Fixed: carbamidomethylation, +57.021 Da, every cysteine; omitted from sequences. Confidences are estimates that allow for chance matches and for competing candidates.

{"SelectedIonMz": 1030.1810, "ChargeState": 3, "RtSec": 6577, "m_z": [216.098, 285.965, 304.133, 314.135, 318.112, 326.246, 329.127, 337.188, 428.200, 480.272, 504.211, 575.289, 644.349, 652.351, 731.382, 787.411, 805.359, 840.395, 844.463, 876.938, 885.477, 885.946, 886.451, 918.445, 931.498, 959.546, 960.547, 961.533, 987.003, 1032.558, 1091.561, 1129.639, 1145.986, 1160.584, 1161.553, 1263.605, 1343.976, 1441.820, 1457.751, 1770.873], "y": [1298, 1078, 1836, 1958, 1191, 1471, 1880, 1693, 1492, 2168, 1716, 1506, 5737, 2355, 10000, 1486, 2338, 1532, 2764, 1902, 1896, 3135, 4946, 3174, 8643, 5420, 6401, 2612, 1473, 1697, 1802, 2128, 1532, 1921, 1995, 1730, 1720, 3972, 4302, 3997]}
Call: M[Oxidation]GVEAVMALLEGTPDTPACVVSLSGNQAVR
Probability: 90%
Modifications: oxidation on M1; Error: +5.6 ppm; Explained intensity: 55%; Cleavages seen: 11 of 29; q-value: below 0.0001; Protein match: ATP-dependent 6-phosphofructokinase, muscle type (Pfkm, P47857); Neutral mass: 3087.521 Da
Assigned peaks: 304.133 -> b3 | 314.135 -> int. TPD | 329.127 -> int. PAC | 428.200 -> int. PACV | 504.211 -> b5 | 644.349 -> y6 | 731.382 -> y7 | 805.359 -> b8 | 844.463 -> y8 | 876.938 -> y17-H2O 2+ | 885.946 -> y17 2+ | 886.451 -> y17 2+ isotope | 918.445 -> b9 | 931.498 -> y9 | 1129.639 -> y11 | 1457.751 -> y14 | 1770.873 -> y17

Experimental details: The sample was obtained from Mus musculus. Protein digestion was performed with trypsin. Spectra from Q Exactive, fragmentation method HCD.